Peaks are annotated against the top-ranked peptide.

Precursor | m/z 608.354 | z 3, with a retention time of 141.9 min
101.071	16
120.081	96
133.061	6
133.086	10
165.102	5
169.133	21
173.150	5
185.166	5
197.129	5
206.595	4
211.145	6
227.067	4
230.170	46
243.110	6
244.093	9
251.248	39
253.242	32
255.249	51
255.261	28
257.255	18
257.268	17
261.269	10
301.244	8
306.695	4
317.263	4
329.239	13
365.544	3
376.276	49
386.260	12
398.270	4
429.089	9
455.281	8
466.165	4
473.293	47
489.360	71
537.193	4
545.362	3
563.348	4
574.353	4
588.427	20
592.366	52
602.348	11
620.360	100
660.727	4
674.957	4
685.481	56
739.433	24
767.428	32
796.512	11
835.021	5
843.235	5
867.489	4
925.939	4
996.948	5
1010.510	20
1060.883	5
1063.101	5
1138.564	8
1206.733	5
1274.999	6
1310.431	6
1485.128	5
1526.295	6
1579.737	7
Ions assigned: 620.360 = b4 | 120.081 = F immonium | 489.360 = y2 | 685.481 = y4 | 592.366 = a4 | 376.276 = y1 | 473.293 = b3 | 230.170 = intact tag | 767.428 = b5 | 739.433 = a5 | 169.133 = int(PV-CO) | 588.427 = y3 | 1010.510 = b7 | 101.071 = Q immonium | 329.239 = b1 | 386.260 = b2 | 796.512 = y5-NH3 | 602.348 = y8++ | 244.093 = int(QD) | 455.281 = b3-H2O | 1138.564 = b8 | 301.244 = a1 | 197.129 = int(PV)
Putative peptide: (tmt)-VGSFFQDQPVLK(tmt) 99%
PTMs: a TMT 6/10/11-plex tag on the N-terminus and a TMT 6/10/11-plex tag on K12 | Share of listed intensity explained: 67% | Backbone bonds with an ion: 10 of 11 | Protein: Acyl-CoA dehydrogenase family member 11-like (A0A3Q2CU91) | Residues: 63-74 | Species: Cyprinodon variegatus | Measured neutral mass: 1822.040 Da

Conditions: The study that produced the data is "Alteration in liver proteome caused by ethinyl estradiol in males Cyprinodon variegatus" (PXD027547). The sample was prepared from Cyprinodon variegatus. Sample details: run type: fraction series; material: liver; sex: male; TMT mix: 5 ethinyl estradiol 100 ng/L pools and 5 solvent control (DMSO) pools; time: 7 days exposure. Protease: trypsin. Instrument = LTQ Orbitrap Elite.